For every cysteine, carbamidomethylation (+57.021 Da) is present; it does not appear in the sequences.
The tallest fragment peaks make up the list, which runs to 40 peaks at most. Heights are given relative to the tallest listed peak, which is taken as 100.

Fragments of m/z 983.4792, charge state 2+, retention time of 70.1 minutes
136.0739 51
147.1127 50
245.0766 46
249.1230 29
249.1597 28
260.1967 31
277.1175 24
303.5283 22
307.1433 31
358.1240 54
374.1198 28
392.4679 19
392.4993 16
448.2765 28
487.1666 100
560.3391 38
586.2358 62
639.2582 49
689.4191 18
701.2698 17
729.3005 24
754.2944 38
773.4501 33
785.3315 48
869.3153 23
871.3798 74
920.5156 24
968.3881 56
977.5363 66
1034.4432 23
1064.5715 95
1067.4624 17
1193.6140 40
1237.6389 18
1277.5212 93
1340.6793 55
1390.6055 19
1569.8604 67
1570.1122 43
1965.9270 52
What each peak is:
mz,ion
136.07,immonium Y
147.11,y1
260.20,y2
448.28,y4
689.42,y6
729.30,b6
871.38,b8
1034.44,b9
1237.64,y11
1277.52,b11
1390.61,b12
1965.93,parent
Candidate sequences:
  M[Oxidation]IGNWE[Dehydrated]AAYQDLQTSLK (fair, 80%)
  MIGNW[Oxidation]E[Dehydrated]AAYQDLQTSLK (speculative, 5%)
The peaks do not settle the modification site.
From protein: Putative heat shock protein 70 (Hsp70)-interacting protein (G4VJJ1); Residues: 181-197; Protein's organism: Schistosoma mansoni; Neutral mass: 1964.944 Da

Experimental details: Source species: Schistosoma mansoni. Sample conditions: material: esophageal fragment; time: adult, 45 days after mouse infection. The protease here was trypsin.